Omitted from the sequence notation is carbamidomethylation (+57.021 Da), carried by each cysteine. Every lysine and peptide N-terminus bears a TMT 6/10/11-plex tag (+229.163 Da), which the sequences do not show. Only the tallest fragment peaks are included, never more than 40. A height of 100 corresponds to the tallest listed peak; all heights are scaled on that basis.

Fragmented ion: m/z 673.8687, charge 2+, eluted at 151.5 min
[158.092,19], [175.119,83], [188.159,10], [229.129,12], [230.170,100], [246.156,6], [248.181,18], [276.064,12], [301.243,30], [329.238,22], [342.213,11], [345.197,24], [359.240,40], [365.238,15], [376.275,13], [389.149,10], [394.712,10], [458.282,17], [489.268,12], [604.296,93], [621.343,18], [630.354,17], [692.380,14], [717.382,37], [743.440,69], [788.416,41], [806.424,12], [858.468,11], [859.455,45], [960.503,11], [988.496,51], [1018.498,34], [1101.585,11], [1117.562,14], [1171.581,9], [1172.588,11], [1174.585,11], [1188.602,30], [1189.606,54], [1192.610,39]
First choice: VCDIAAELAR - almost certain, 99%
Mods: only the fixed ones | Monoisotopic mass: 1345.7227 Da | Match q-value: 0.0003 | Observed mass: 1345.723 Da
Marked peaks: y1-NH3 158.092, y1 175.119, y2-NH3 229.129, tag ion 230.170, y2 246.156, CD internal 276.064, a1 301.243, b1 329.238, y3-NH3 342.213, y3 359.240, CDI internal 389.149, b2 489.268, b3 604.296, y6 630.354, b4 717.382, y7 743.440, b5 788.416, y8 858.468, b6 859.455, a7 960.503, b7 988.496, y9 1018.498, b8 1101.585

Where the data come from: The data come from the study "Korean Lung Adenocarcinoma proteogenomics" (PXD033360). The sample analysed here came from Homo sapiens. Sample details: material: lung tissue; clinical group: never-smoker lung adenocarcinoma without EGFR or ALK alteration; extract: tryptic peptides, high-pH reversed-phase fraction, global proteome; fraction: 14. Peptides were generated by digestion with trypsin. Run on Q Exactive, fragmented with HCD.